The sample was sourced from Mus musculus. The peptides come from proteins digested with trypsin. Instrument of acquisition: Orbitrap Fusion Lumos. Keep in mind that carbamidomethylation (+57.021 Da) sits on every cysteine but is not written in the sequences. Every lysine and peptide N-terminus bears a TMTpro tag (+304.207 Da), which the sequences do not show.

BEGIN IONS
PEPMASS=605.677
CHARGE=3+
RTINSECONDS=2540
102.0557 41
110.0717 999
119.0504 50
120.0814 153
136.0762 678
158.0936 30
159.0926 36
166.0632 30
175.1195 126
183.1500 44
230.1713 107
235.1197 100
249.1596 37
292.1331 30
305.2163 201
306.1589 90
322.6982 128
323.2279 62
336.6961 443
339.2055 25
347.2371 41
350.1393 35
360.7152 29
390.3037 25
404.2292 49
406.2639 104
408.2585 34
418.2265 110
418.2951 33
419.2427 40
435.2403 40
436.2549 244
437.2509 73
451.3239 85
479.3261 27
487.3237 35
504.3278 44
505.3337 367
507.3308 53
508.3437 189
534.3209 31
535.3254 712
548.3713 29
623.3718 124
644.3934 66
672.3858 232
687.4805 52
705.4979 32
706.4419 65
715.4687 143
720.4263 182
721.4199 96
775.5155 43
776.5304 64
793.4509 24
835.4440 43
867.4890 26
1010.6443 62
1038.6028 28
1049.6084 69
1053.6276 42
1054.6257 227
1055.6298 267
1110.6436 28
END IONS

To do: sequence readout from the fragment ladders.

The precursor sits at m/z 605.677 with charge 3+, so the neutral mass is 1814.009 Da.

Start at 19.018 (water plus a proton) and follow the y series from the C-terminus:
y1 451.3239: +432.3061 = K(+304.21)
y2 508.3437: +57.0198 = G
y3 623.3718: +115.0281 = D
y4 720.4263: +97.0545 = P
y5 867.4890: +147.0627 = F
The gap from the last y ion to the whole peptide (MH+) is 947.53, which corresponds to an open gap

b series, read from the N-terminus, beginning at a proton (1.007):
b1 436.2549: +435.2476 = M with the terminal +304.21
b2 535.3254: +99.0705 = V
b3 672.3858: +137.0604 = H
b4 835.4440: +163.0582 = Y

The complement of y 867.4890 lies 113.09 from b 835.4440: L/I

MVHYLFPDGK, calculated mass 1814.005 Da, is the peptide that was matched. Telling L from I takes more than these masses.

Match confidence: almost certain
Assignments:
  110.0717 immonium H
  535.3254 b2
  136.0762 immonium Y
  336.6961 b3²⁺
  436.2549 b1
  672.3858 b3
  305.2163 cleaved tag
  508.3437 y2
  720.4263 y4
  120.0814 immonium F
  623.3718 y3
  418.2265 b4²⁺
  451.3239 y1
  644.3934 a3
  507.3308 a2
  835.4440 b4
  408.2585 a1
  360.7152 y4²⁺
  867.4890 y5